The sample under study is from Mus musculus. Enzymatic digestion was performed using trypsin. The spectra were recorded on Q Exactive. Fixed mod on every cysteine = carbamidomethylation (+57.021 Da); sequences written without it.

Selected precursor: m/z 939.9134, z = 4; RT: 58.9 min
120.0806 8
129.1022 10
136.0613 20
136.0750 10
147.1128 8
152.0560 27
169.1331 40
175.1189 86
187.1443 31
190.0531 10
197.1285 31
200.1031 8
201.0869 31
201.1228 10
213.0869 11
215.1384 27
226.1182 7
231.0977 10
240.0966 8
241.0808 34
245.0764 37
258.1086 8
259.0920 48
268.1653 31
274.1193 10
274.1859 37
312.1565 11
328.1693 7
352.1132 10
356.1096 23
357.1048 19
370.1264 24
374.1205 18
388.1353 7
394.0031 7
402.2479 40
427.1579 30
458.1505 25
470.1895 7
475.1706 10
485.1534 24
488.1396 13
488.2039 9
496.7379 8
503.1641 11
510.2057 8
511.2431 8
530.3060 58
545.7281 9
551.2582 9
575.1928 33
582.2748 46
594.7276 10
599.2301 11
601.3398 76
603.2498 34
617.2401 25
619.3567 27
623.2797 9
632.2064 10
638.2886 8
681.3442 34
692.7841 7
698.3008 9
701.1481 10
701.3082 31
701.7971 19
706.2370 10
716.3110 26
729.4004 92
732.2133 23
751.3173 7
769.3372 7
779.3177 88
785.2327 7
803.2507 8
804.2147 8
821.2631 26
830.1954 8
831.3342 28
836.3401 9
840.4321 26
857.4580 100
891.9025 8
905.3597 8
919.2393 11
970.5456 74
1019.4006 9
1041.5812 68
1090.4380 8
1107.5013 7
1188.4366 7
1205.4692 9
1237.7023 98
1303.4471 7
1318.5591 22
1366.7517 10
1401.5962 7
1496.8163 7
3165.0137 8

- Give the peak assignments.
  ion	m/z
y1+	175.1189
y2+	274.1859
y3+	402.2479
y4+	530.3060
y5+	601.3398
y6+	729.4004
y7+	857.4580
y8+	970.5456
y9+	1041.5812
y11+	1237.7023
y11++	619.3567
y12+	1366.7517
b3+	328.1693
b7+	779.3177
b8+	836.3401
b11+	1188.4366
b12+	1303.4471
y7-NH3+	840.4321
b5-H3PO4+	511.2431
b6-H3PO4+	582.2748
b7-H3PO4+	681.3442
b9-H3PO4+	905.3597
b10-H3PO4+	1019.4006
b10-H3PO4++	510.2057
b11-H3PO4+	1090.4380
b11-H3PO4++	545.7281
b12-H3PO4+	1205.4692
b13-H3PO4+	1318.5591
b26-H3PO4++	1401.5962
PV-CO internal	169.1331
LT-CO internal	187.1443
PV internal	197.1285
QA internal	200.1031
LT internal	215.1384
EE-CO internal	231.0977
EE-H2O internal	241.0808
ED internal	245.0764
EE internal	259.0920
PVA internal	268.1653
EED-H2O internal	356.1096
EEE-H2O internal	370.1264
EED internal	374.1205
EEE internal	388.1353
EEDE internal	503.1641

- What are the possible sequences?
  RGNNS[Phospho]AVGS[Phospho]NADLTIEEDEEEEPVALQQAQQVR
Probability: 0.99
Runners-up: n/a

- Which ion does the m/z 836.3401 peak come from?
  The identity of the m/z 836.3401 peak is b8+: the first 8 residues (RGNNSAVG), charge 1+.

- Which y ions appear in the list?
  y1, y2, y3, y4, y5, y6, y7, y8, y9, y11 and y12.